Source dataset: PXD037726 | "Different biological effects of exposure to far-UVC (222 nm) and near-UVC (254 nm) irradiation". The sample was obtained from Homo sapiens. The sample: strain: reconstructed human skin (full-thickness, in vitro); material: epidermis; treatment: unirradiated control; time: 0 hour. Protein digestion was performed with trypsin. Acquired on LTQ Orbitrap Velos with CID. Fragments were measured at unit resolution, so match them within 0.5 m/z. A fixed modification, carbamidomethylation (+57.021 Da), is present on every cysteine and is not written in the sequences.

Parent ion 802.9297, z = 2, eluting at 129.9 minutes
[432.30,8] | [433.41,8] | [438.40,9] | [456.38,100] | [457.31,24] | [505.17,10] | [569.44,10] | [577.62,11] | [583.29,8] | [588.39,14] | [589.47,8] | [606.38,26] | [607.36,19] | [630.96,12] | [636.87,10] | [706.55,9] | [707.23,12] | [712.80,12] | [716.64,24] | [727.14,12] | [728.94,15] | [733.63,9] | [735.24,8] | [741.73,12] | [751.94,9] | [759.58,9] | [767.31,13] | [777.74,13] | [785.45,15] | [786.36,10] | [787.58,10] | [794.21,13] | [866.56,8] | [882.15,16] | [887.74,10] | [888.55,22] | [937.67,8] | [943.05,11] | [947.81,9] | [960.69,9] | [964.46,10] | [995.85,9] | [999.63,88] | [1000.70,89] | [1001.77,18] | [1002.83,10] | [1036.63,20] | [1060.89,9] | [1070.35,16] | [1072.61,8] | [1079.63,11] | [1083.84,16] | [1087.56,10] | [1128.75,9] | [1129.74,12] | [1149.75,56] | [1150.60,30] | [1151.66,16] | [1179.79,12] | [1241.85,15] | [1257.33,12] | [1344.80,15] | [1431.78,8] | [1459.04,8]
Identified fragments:
| m/z | ion |
|---|---|
| 456.38 | y4 |
| 457.31 | y4+i |
| 569.44 | y5 |
| 588.39 | b5-H2O |
| 606.38 | b5 |
| 716.64 | y6 |
| 759.58 | y12^2 |
| 794.21 | precursor-H2O^2 |
| 999.63 | y8 |
| 1036.63 | b8 |
| 1128.75 | y9 |
| 1149.75 | b9 |
| 1150.60 | b9+i |
| 1241.85 | y10 |
Best match: SYLLEPWFLPPSR
P(correct): 99%
Modified residues: none
Calculated mass: 1603.8399 Da
Share of listed intensity explained: 41%
Bonds covered: 7 of 12
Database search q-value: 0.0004